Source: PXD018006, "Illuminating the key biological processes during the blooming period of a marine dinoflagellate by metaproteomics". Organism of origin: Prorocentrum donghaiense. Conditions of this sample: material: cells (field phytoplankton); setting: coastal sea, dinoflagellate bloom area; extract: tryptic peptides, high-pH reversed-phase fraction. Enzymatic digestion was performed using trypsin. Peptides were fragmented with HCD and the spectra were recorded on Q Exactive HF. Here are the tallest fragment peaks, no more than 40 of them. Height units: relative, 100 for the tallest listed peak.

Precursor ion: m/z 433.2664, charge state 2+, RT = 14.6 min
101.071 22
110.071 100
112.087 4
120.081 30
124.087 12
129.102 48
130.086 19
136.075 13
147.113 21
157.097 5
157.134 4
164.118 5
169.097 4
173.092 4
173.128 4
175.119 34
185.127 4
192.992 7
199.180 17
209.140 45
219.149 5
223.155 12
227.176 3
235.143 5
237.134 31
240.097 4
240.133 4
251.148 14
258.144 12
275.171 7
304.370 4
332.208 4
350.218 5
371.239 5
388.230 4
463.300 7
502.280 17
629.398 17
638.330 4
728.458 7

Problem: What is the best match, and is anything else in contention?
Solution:
1. HVLLQQK [99%]

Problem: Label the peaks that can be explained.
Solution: {"147.11": "y1", "275.17": "y2", "629.40": "y5", "728.46": "y6", "237.13": "b2", "350.22": "b3", "463.30": "b4", "129.10": "y1-H2O", "130.09": "y1-NH3", "258.14": "y2-NH3", "332.21": "b3-H2O", "209.14": "a2", "199.18": "int. LL-CO", "227.18": "int. LL", "101.07": "Q immonium", "110.07": "H immonium"}

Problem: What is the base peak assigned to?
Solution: The ion at m/z 110.071 is H immonium, corresponding to the immonium ion of histidine.

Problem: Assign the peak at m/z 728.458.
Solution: The peak at m/z 728.458 comes from y6, that is, the last 6 residues (VLLQQK), charge 1+.

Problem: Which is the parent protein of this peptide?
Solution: SUF system FeS cluster assembly SufBD core domain-containing protein (PCOR1329_LOCUS78986, A0ABN9XQU6, Prorocentrum cordatum), residues 213 to 219.

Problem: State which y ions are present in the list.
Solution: y1, y2, y5 and y6.